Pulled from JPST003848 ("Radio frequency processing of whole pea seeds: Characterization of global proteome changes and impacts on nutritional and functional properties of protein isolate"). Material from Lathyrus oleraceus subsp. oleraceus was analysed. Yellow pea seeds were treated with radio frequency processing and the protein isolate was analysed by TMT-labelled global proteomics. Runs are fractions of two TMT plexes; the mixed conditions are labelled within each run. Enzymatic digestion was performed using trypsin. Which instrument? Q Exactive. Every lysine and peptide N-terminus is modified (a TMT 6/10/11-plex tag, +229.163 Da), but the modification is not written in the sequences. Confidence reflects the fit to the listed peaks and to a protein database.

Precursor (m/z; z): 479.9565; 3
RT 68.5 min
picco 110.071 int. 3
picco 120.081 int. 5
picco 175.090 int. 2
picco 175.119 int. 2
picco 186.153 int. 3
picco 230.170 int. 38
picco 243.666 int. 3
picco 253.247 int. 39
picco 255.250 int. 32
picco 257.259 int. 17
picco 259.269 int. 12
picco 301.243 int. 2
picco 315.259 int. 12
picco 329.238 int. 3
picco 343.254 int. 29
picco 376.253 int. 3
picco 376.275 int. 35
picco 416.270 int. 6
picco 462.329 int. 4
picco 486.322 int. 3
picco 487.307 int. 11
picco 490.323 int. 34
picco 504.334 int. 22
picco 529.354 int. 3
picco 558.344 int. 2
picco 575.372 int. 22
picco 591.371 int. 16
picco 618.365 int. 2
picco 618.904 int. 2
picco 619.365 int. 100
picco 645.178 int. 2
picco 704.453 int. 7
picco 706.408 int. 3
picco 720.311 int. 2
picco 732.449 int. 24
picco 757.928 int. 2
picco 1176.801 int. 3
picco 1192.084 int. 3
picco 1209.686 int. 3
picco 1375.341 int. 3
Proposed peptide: LFEIMAQK (very high, 99%)
Mods: only the fixed ones
Chemical formula: C61[13C]8H114N12[15N]2O16S
Theoretical neutral mass: 1436.8467 Da
Cleavages seen: 7 of 7
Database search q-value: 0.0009
Protein: Uridine 5'-monophosphate synthase (KIW84_056101, A0A9D4WYE7)
Protein positions: 237-244
Species: Pisum sativum
Residues the ladder does not order: none
Fragment annotation: 120.081 is immonium F, 230.170 is cleaved tag, 315.259 is a(1), 343.254 is b(1), 376.275 is y(1), 462.329 is a(2), 486.322 is y(2)-H2O, 487.307 is y(2)-NH3, 490.323 is b(2), 504.334 is y(2), 558.344 is y(3)-NH3, 575.372 is y(3), 591.371 is a(3), 619.365 is b(3), 704.453 is a(4), 706.408 is y(4), 732.449 is b(4)